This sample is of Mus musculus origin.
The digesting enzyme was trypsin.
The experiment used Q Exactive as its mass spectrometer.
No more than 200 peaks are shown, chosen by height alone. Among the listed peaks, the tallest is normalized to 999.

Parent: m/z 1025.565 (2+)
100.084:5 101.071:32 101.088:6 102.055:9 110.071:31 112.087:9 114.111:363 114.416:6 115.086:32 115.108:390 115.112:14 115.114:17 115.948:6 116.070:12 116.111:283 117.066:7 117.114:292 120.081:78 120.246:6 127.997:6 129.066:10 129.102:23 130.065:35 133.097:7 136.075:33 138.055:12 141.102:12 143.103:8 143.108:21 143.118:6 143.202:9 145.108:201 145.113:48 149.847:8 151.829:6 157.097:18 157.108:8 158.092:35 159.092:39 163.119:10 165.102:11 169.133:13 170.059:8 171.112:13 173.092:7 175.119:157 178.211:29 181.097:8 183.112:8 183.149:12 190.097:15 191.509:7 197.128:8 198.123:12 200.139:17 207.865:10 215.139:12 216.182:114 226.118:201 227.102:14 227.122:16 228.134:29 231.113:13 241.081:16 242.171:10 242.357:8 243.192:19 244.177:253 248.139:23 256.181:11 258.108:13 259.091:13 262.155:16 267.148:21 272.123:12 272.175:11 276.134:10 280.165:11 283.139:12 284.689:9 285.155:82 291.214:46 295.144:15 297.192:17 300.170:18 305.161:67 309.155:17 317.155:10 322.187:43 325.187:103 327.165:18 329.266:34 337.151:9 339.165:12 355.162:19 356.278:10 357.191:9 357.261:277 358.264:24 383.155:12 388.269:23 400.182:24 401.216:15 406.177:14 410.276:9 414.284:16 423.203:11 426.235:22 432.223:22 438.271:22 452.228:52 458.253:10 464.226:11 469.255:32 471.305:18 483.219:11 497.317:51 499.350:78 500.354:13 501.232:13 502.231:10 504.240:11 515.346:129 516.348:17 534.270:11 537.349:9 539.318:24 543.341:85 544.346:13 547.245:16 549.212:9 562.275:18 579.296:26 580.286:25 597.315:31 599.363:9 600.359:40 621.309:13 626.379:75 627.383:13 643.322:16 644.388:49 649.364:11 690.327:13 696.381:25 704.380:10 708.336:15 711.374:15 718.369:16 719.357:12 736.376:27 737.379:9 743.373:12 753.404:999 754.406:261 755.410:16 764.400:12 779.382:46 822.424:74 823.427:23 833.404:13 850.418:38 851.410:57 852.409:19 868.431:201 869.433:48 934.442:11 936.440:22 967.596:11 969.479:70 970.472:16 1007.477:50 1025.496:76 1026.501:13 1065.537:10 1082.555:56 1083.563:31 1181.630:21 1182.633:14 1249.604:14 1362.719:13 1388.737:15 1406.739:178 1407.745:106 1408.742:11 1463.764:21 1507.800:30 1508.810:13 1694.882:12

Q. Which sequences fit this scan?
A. [iTRAQ4plex]-VLWTPQVLTN[Deamidated]GVQFFR [confident, 99%]

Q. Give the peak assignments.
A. 101.071 imm(Q), 112.087 imm(R-NH3), 114.111 reporter ion, 115.108 reporter ion, 115.112 reporter ion, 115.114 reporter ion, 116.111 reporter ion, 117.114 reporter ion, 120.081 imm(F), 129.102 int(GV-CO), 145.108 whole tag, 157.097 int(GV), 157.108 y1-H2O, 158.092 y1-NH3, 159.092 imm(W), 175.119 y1, 197.128 int(LT-H2O), 198.123 int(PQ-CO), 200.139 int(QV-CO), 215.139 int(LT), 216.182 a1, 226.118 int(PQ), 227.122 int(PQ) 13C, 228.134 int(QV), 244.177 b1, 248.139 int(QF-CO), 267.148 int(FF-CO), 272.123 int(N[Deamidated]GV), 272.175 int(LW-CO), 276.134 int(QF), 285.155 int(GVQ), 295.144 int(FF), 300.170 int(LW), 305.161 y2-NH3, 309.155 int(TPQ-H2O), 322.187 y2, 325.187 int(PQV), 327.165 int(TPQ), 329.266 a2, 357.261 b2, 358.264 b2 13C, 400.182 int(N[Deamidated]GVQ), 401.216 int(LWT), 423.203 int(QFF), 426.235 int(TPQV), 432.223 int(GVQF), 438.271 int(PQVL), 452.228 y3-NH3, 469.255 y3, 515.346 a3, 516.348 a3 13C, 539.318 int(PQVLT), 543.341 b3, 544.346 b3 13C, 580.286 y4-NH3, 597.315 y4, 626.379 b4-H2O, 627.383 b4-H2O 13C, 644.388 b4, 696.381 y5, 736.376 y6-NH3, 737.379 y6-NH3 13C, 753.404 y6, 754.406 y6 13C, 755.410 y6 13C2, 851.410 y7-NH3, 852.409 y7-NH3 13C, 868.431 y7, 869.433 y7 13C, 969.479 y8, 1065.537 y9-NH3, 1082.555 y9, 1083.563 y9 13C, 1181.630 y10, 1182.633 y10 13C, 1388.737 y12-H2O, 1406.739 y12, 1407.745 y12 13C, 1408.742 y12 13C2, 1507.800 y13, 1508.810 y13 13C